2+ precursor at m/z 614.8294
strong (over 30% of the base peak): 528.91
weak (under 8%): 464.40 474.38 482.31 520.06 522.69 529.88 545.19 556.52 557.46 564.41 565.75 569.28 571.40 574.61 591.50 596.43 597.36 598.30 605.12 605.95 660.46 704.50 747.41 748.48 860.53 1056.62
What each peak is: y6 (660.46); y7 +S (747.41); y8 +L (860.53); y10 +PV (1056.62); y10++ (528.91); y11++ +A (564.41); b5 (482.31); precursor-H2O++ (605.95); y7 isotope (748.48)
Call: TAPVLSDAEVAR
Probability correct: 0.99
Elemental formula: C52H89N15O19 | Calculated mass: 1227.6459 Da | Backbone bonds with an ion: 5 of 11 | Order not shown by the fragments: P3-V4, D7-R12

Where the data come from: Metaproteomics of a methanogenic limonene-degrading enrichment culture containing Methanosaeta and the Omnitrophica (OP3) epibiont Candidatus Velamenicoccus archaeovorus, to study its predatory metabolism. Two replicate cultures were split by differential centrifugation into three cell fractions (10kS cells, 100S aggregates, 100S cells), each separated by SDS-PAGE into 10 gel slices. Experimental condition: run type: fraction series; organism: Methanosaeta and Candidatus Velamenicoccus archaeovorus (enrichment culture); material: cells; medium: methanogenic medium with limonene as carbon source; fraction: gel slice 02. Digestion was done with trypsin. Instrument = LTQ Orbitrap Velos; fragmentation = CID. Fragment masses are of low resolution, good to about 0.5 m/z.